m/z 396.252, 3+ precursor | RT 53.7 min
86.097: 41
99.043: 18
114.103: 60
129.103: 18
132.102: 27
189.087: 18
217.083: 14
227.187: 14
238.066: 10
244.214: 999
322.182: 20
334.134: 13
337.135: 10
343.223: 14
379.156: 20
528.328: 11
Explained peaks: y1 +L 132.102; b2 +SE 217.083; b9²⁺ 528.328; a2 189.087; imm(L/I) 86.097
Potential peptides:
  SEEKKIKVIL 60%
Measured neutral mass: 1185.734 Da

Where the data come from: The sample was prepared from Homo sapiens. Conditions of this sample: strain: HAP1; material: cultured cells; extract: HLA class I immunopeptides (W6/32 immunoprecipitation). The samples were not digested with a protease. Acquired on Q Exactive HF with HCD.